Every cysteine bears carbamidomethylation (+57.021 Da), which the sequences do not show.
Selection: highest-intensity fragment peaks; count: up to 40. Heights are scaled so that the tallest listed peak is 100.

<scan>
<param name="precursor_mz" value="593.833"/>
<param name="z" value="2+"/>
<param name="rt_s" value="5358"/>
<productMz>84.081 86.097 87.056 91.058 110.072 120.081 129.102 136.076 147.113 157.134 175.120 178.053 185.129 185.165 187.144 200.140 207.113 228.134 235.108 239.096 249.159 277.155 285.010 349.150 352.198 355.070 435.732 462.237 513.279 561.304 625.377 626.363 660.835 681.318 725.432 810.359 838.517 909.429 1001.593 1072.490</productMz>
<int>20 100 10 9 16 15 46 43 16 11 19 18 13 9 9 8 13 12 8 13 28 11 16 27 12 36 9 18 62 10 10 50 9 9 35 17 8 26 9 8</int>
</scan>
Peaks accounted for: 175.120: y1 +R, 513.279: y5, 626.363: y6 +I, 725.432: y7 +V, 838.517: y8 +L, 235.108: b2 +AY, 349.150: b3 +N, 462.237: b4 +L, 561.304: b5 +V, 207.113: a2, 200.140: int(NL-CO), 228.134: int(NL), 86.097: L/I immonium, 87.056: N immonium, 136.076: Y immonium
Plausible peptides:
1) AYNLVIPPSGR - 0.99
Formula: C54H87N15O15
Monoisotopic mass: 1185.6506 Da
Matched intensity: 52%
Precursor neutral mass: 1185.651 Da

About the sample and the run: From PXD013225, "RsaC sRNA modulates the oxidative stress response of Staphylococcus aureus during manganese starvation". Sample species: Staphylococcus aureus. Sample details: material: cytoplasmic proteins; method: label-free nanoLC-MS/MS. The protein sample was treated with trypsin for digestion.